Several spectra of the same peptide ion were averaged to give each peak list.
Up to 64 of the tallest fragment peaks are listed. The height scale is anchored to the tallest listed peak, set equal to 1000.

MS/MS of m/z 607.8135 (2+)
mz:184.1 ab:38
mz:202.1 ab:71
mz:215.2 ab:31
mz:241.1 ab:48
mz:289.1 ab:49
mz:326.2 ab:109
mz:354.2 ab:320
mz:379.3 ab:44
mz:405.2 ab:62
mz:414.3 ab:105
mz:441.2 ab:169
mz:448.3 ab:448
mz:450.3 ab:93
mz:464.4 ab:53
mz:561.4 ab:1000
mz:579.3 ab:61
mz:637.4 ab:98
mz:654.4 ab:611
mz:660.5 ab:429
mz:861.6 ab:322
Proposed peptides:
1) E[-18.0106]ELSNVLAAMR [very high]
Modified residues: cyclisation to pyroglutamate on E1; Chemical formula: C51H87N15O17S; Theoretical neutral mass: 1213.6125 Da; Stretches of unproven order: E1-E2, A8-R11
Annotation:
mz:184.1 ab:38 [?]
mz:202.1 ab:71 [?]
mz:215.2 ab:31 [?]
mz:241.1 ab:48 [b2]
mz:289.1 ab:49 [y2-NH3]
mz:326.2 ab:109 [a3]
mz:354.2 ab:320 [b3]
mz:379.3 ab:44 [?]
mz:405.2 ab:62 [?]
mz:414.3 ab:105 [?]
mz:441.2 ab:169 [b4]
mz:448.3 ab:448 [y4]
mz:450.3 ab:93 [?]
mz:464.4 ab:53 [?]
mz:561.4 ab:1000 [y5]
mz:579.3 ab:61 [?]
mz:637.4 ab:98 [b6-NH3]
mz:654.4 ab:611 [b6]
mz:660.5 ab:429 [y6]
mz:861.6 ab:322 [y8]

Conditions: The sample derives from Rattus norvegicus. Fragmentation was done with CID. Fragments were measured at unit resolution, so match them within 0.5 m/z.